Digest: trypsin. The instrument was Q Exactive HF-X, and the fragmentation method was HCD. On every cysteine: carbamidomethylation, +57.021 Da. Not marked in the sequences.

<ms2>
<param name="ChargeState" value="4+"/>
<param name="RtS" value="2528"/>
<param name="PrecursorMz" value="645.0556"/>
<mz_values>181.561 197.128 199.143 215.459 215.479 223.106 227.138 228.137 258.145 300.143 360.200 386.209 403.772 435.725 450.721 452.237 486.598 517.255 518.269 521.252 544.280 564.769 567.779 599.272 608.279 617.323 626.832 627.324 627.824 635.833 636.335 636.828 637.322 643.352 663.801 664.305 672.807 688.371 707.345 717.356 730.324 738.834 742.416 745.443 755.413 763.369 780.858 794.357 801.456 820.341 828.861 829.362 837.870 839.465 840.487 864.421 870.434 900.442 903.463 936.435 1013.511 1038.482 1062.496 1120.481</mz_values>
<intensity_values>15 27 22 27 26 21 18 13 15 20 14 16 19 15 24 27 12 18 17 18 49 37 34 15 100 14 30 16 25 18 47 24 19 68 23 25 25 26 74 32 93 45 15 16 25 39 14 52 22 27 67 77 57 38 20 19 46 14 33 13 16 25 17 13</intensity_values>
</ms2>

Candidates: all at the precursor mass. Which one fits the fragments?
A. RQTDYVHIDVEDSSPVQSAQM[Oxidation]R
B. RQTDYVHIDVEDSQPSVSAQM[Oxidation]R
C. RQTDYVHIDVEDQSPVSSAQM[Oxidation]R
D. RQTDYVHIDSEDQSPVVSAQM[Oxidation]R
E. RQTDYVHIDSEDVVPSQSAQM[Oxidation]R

Answer: D, RQTDYVHIDSEDQSPVVSAQM[Oxidation]R. Count of matched b and y ions: 9 for A, 10 for B, 9 for C, 16 for D and 11 for E.

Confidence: very high, 99%
Peak identities:
521.252	y4
608.279	y5
707.345	y6
903.463	y8
452.237	y8^2
386.209	b3
664.305	b5
763.369	b6
900.442	b7
450.721	b7^2
1013.511	b8
564.769	b9^2
672.807	b11^2
730.324	b12^2
794.357	b13^2
837.870	b14^2
544.280	y5-64
643.352	y6-64
742.416	y7-64
839.465	y8-64
663.801	b11-18^2
828.861	b14-18^2
829.362	b14-17^2
197.128	int(PV)
199.143	int(VV)
258.145	int(VSA)